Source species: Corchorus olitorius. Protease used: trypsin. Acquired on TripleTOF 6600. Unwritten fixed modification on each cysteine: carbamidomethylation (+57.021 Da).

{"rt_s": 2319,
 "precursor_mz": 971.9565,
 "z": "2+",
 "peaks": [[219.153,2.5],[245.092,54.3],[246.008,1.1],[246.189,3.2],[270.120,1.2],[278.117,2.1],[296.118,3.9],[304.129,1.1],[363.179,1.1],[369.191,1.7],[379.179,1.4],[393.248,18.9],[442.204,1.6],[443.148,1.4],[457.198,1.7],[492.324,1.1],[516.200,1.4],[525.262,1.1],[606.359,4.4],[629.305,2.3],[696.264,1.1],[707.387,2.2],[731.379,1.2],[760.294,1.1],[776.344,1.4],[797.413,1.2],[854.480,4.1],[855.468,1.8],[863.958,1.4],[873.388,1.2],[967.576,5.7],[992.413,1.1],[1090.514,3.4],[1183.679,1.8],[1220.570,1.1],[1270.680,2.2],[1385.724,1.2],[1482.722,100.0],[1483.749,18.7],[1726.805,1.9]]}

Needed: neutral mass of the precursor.
From (m/z − 1.00728) × 2 we get 1941.898 Da.

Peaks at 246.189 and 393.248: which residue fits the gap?
With a residue mass of 147.068, phenylalanine (F) matches the gap of 147.059.

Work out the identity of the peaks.
246.189 (y2) | 393.248 (y3) | 492.324 (y4) | 606.359 (y5) | 707.387 (y6) | 854.480 (y7) | 967.576 (y8) | 1183.679 (y10) | 1270.680 (y11) | 1385.724 (y12) | 1482.722 (y13) | 1726.805 (y15) | 863.958 (y15(2+)) | 760.294 (b7) | 296.118 (b3-H2O) | 443.148 (b4-H2O) | 516.200 (int PDSSE) | 1483.749 (y13 13C)

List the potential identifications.
ESPM[Oxidation]PDSSELFTNVFVK [confident, 99%]

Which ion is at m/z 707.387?
m/z 707.387 is assigned as y6, that is, the last 6 residues (TNVFVK), charge 1+.

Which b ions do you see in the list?
b7.

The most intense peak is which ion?
You are looking at y13 at m/z 1482.722, which corresponds to the last 13 residues (PDSSELFTNVFVK), charge 1+.

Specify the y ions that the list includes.
y2, y3, y4, y5, y6, y7, y8, y10, y11, y12, y13 and y15.